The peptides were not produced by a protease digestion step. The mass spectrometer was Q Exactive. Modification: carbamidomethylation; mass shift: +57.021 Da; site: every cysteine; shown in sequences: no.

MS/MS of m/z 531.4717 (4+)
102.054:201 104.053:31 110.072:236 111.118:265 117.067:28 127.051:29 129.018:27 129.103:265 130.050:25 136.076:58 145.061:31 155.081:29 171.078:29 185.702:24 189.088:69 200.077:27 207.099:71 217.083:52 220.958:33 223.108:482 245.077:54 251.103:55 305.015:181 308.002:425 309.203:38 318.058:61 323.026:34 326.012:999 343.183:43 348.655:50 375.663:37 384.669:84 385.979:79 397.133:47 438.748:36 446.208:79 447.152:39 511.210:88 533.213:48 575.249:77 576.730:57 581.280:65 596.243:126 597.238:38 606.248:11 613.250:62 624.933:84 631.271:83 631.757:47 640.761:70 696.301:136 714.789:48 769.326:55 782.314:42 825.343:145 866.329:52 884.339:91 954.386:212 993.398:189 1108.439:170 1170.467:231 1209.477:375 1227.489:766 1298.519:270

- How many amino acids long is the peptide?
  Peptide length = 20 residues.

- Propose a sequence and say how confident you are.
  SYKMADEAGSEADHEGTHST (99%)

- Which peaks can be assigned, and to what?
  m/z 102.054: y_1-H2O
m/z 104.053: immonium M
m/z 110.072: immonium H
m/z 117.067: int. GS-CO
m/z 127.051: int. GS-H2O
m/z 136.076: immonium Y
m/z 145.061: int. GS
m/z 189.088: y_2-H2O
m/z 207.099: y_2
m/z 217.083: int. SE
m/z 223.108: y_4(2+)
m/z 245.077: int. DE
m/z 251.103: b_2
m/z 348.655: b_6(2+)
m/z 375.663: y_7-H2O(2+)
m/z 384.669: y_7(2+)
m/z 446.208: int. KMAD
m/z 447.152: int. MADE
m/z 533.213: y_10-H2O(2+)
m/z 576.730: b_11-NH3(2+)
m/z 581.280: b_5
m/z 613.250: y_6-H2O
m/z 624.933: y_18(3+)
m/z 631.271: y_6
m/z 640.761: y_13-H2O(2+)
m/z 696.301: b_6
m/z 825.343: b_7
m/z 954.386: y_9
m/z 993.398: b_19-H2O(2+)
m/z 1170.467: y_11
m/z 1209.477: y_12-H2O
m/z 1227.489: y_12
m/z 1298.519: y_13

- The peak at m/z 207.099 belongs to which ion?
  The peak at m/z 207.099 belongs to y_2, i.e. the last 2 residues (ST), charge 1+.